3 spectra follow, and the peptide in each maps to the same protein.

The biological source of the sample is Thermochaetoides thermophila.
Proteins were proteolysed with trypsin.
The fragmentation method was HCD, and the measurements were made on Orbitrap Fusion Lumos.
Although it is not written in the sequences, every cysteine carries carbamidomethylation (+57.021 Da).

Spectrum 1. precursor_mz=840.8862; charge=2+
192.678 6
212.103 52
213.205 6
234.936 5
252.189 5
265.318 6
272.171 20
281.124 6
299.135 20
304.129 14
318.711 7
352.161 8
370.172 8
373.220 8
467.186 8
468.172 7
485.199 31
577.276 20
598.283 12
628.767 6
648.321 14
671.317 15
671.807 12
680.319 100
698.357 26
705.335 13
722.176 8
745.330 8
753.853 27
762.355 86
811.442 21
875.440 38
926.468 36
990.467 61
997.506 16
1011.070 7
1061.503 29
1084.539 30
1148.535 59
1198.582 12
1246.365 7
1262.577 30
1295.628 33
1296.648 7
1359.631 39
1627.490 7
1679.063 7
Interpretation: SSFPNSADLGQGM(+15.99)TPR
Match confidence: high
Ion assignments: 680.319 is y13²⁺ | 762.355 is y7 | 990.467 is y9 | 1148.535 is y11 | 212.103 is int(PN) | 1359.631 is y13 | 875.440 is y8 | 926.468 is y9-CH4SO | 1295.628 is y13-CH4SO | 485.199 is int(PNSAD) | 1084.539 is y11-CH4SO | 1262.577 is y12 | 1061.503 is y10 | 753.853 is y14²⁺ | 698.357 is y7-CH4SO | 811.442 is y8-CH4SO | 272.171 is y2 | 299.135 is int(PNS) | 577.276 is y5 | 997.506 is y10-CH4SO | 671.317 is y13-H2O²⁺ | 648.321 is y13-CH4SO²⁺ | 304.129 is b3-H2O | 705.335 is y6 | 671.807 is y13-NH3²⁺ | 598.283 is int(PNSADL) | 1198.582 is y12-CH4SO | 745.330 is y7-NH3 | 370.172 is int(PNSA) | 373.220 is y3 | 281.124 is int(PNS-H2O)

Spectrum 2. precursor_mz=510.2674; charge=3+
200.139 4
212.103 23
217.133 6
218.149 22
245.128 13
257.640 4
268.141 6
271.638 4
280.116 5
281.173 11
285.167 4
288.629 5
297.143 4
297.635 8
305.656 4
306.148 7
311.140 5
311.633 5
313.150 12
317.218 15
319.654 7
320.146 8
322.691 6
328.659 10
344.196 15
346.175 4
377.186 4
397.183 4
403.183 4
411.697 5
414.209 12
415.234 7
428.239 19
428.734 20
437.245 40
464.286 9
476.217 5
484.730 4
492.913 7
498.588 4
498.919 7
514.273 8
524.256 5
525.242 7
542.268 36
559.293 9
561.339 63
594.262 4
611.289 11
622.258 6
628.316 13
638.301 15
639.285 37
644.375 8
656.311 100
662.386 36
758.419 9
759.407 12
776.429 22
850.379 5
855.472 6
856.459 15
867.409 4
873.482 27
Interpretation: QREQNPNTPFVAK
Match confidence: high
Ion assignments: 656.311 is b5 | 561.339 is y5 | 437.245 is y8²⁺ | 639.285 is b5-NH3 | 542.268 is b4 | 662.386 is y6 | 873.482 is y8 | 212.103 is int(NP) | 776.429 is y7 | 218.149 is y2 | 428.734 is y8-NH3²⁺ | 428.239 is y8-H2O²⁺ | 344.196 is int(PFV) | 856.459 is y8-NH3 | 317.218 is y3 | 638.301 is b5-H2O | 628.316 is a5 | 245.128 is int(PF) | 759.407 is y7-NH3 | 414.209 is b3 | 313.150 is int(PNT) | 281.173 is y5²⁺ | 328.659 is b5²⁺ | 758.419 is y7-H2O | 464.286 is y4 | 514.273 is a4 | 644.375 is y6-H2O | 320.146 is b5-NH3²⁺ | 319.654 is b5-H2O²⁺ | 415.234 is int(PFVA) | 525.242 is b4-NH3 | 855.472 is y8-H2O | 268.141 is b2-NH3 | 322.691 is y6-H2O²⁺ | 217.133 is int(PF-CO) | 850.379 is b7-NH3 | 476.217 is b8-NH3²⁺ | 524.256 is b4-H2O | 285.167 is b2 | 397.183 is b3-NH3 | 484.730 is b8²⁺ | 867.409 is b7 | 346.175 is int(TPF) | 200.139 is y2-H2O | 377.186 is b6²⁺ | 271.638 is b4²⁺

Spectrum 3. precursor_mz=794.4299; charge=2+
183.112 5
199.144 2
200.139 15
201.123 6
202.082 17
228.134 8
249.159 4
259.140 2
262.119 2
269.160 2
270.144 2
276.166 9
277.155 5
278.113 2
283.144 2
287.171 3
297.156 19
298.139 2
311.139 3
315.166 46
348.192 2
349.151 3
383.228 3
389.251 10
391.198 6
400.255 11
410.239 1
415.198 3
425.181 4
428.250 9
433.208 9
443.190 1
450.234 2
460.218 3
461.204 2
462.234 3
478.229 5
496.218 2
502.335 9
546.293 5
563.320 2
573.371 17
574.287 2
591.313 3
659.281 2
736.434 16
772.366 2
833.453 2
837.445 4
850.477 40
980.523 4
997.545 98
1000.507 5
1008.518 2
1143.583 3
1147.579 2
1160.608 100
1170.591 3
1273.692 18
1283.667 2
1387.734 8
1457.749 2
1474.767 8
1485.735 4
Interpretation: ISNLYFNYALLTR
Match confidence: high
Ion assignments: 1160.608 is y9 | 997.545 is y8 | 315.166 is b3 | 850.477 is y7 | 297.156 is b3-H2O | 1273.692 is y10 | 573.371 is y5 | 202.082 is int(SN) | 736.434 is y6 | 200.139 is int(NL-CO) | 400.255 is a4 | 389.251 is y3 | 502.335 is y4 | 428.250 is b4 | 276.166 is y2 | 1387.734 is y11 | 1474.767 is y12 | 228.134 is int(NL) | 391.198 is int(NLY) | 201.123 is b2 | 183.112 is b2-H2O | 478.229 is int(SNLY) | 277.155 is int(LY) | 249.159 is int(LY-CO) | 425.181 is int(YFN) | 980.523 is y8-NH3 | 287.171 is a3 | 311.139 is int(YF) | 591.313 is b5 | 1143.583 is y9-NH3 | 349.151 is int(NYA) | 462.234 is int(NYAL) | 496.218 is int(FNYA) | 298.139 is b3-NH3 | 1457.749 is y12-NH3 | 574.287 is b5-NH3 | 259.140 is y2-NH3 | 563.320 is a5 | 262.119 is int(FN) | 283.144 is int(YF-CO) | 278.113 is int(NY) | 348.192 is int(YAL) | 833.453 is y7-NH3 | 410.239 is b4-H2O

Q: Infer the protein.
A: Endoplasmic oxidoreductin-1 (CTHT_0058530, G0SCV7, Chaetomium thermophilum).

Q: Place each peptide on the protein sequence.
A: SSFPNSADLGQGMTPR (224-239), QREQNPNTPFVAK (262-274), ISNLYFNYALLTR (334-346).

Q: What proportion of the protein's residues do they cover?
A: 42 of 630 residues covered (7%).